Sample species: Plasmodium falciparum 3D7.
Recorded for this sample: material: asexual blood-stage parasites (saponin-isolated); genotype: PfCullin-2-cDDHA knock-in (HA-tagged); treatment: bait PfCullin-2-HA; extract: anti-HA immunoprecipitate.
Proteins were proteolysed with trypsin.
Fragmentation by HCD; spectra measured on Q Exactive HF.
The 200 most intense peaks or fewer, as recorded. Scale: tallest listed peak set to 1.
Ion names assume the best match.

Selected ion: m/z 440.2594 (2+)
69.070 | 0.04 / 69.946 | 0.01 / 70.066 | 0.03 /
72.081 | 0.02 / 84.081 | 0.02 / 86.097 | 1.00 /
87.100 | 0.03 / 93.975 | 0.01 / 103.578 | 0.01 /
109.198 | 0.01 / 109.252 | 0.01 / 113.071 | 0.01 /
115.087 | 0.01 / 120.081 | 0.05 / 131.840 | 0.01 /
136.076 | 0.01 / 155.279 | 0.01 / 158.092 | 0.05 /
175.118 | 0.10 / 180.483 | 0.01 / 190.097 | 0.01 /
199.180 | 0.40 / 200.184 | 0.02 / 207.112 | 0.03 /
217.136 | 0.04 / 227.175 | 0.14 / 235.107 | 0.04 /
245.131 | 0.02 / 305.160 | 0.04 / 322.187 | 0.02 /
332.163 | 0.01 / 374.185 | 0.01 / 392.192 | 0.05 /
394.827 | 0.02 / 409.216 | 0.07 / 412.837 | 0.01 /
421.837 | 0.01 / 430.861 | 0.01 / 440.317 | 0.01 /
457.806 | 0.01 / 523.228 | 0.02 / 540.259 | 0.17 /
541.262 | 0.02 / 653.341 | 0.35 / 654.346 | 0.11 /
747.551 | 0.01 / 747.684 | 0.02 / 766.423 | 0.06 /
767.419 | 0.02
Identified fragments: 175.118 y1 +R; 322.187 y2 +F; 409.216 y3 +S; 540.259 y4 +M; 653.341 y5 +I; 766.423 y6 +I; 227.175 b2 +II; 158.092 y1-NH3; 305.160 y2-NH3; 392.192 y3-NH3; 523.228 y4-NH3; 199.180 a2; 207.112 int. SF-CO; 217.136 int. IM-CO; 235.107 int. SF; 245.131 int. IM; 332.163 int. IMS; 86.097 imm(L/I); 120.081 imm(F); 87.100 imm(L/I) isotope; 200.184 a2 isotope; 541.262 y4 isotope; 654.346 y5 isotope
Peptide call: IIIMSFR (firm)
Theoretical neutral mass: 878.5048 Da
Explained intensity: 88%
From protein: Cullin-like protein, putative (PF3D7_0629800, C6KTD3)
Neutral mass: 878.504 Da
Residues whose order the peaks leave open: none